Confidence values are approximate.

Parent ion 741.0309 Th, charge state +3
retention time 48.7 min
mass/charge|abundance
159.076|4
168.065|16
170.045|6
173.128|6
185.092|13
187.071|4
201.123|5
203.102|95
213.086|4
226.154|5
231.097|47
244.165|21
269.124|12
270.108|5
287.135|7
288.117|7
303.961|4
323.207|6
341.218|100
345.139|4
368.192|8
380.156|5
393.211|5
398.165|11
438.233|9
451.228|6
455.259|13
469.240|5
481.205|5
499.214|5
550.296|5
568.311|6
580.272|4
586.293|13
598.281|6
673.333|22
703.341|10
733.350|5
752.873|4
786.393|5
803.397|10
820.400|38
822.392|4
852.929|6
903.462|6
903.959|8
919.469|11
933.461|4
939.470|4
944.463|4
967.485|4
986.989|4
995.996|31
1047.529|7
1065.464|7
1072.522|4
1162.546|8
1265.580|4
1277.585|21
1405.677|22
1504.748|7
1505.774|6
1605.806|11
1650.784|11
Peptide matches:
- TEGGATVTVKDDQVFSMNPPK (confidence 0.99)
Molecular formula: C95H153N25O34S
Calculated mass: 2220.0732 Da
Share of listed intensity explained: 80%
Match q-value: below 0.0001
Protein match: Myosin-4 (Myh4, Q5SX39)
Location: 64-84
Neutral mass: 2220.071 Da
Stretches of unproven order: T1-E2, P20-K21
Peak assignments: internal EG-CO = 159.076, internal TV-CO = 173.128, internal EG = 187.071, internal TV = 201.123, a2+ = 203.102, b2-H2O+ = 213.086, y2-H2O+ = 226.154, b2+ = 231.097, y2+ = 244.165, b3-H2O+ = 270.108, internal GGAT = 287.135, b3+ = 288.117, y3-H2O+ = 323.207, y3+ = 341.218, b4+ = 345.139, b5-H2O+ = 398.165, y4-NH3+ = 438.233, y8-H2O++ = 451.228, y4+ = 455.259, b6-H2O+ = 499.214, y5+ = 586.293, b7-H2O+ = 598.281, y6+ = 673.333, y12++ = 703.341, y13++ = 752.873, y14++ = 803.397, y7+ = 820.400, y15++ = 852.929, y16++ = 903.462, y16++ M+1 = 903.959, y8+ = 919.469, y18++ = 967.485, y19-H2O++ = 986.989, y19++ = 995.996, y9+ = 1047.529, y10+ = 1162.546, y11+ = 1277.585, y12+ = 1405.677, y13+ = 1504.748, y14+ = 1605.806

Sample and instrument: The sample comes from Mus musculus. The proteins were cleaved with trypsin. Spectra from Q Exactive HF, fragmentation method HCD.